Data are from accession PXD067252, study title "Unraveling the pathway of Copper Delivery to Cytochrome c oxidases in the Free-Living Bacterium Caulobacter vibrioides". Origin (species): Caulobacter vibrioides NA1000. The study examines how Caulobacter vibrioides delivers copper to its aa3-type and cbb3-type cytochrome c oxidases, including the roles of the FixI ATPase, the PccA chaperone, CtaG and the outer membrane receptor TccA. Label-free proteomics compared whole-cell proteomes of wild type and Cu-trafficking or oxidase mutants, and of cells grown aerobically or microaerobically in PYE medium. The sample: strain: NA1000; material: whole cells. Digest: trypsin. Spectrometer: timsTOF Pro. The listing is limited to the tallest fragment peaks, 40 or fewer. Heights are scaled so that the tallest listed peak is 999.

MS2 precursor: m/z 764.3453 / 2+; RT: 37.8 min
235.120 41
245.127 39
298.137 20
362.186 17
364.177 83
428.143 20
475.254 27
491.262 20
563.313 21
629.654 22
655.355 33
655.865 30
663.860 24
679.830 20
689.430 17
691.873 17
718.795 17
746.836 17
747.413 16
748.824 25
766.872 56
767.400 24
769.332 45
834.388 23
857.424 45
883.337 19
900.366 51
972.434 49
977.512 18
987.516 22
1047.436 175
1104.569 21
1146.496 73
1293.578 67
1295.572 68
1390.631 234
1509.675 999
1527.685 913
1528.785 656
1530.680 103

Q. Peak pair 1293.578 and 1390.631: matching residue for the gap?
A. Peak-to-peak difference 97.053; matches proline (P), residue mass 97.053.

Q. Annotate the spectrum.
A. 769.332 y6+; 900.366 y7+; 1047.436 y8+; 1146.496 y9+; 1293.578 y10+; 1390.631 y11+; 235.120 b2+; 883.337 y7-NH3+; 364.177 b3-H2O+; 1527.685 precursor+

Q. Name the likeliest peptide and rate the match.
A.
- HPFVFMNYMGER | confident, 99%

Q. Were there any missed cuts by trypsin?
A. Count: 0.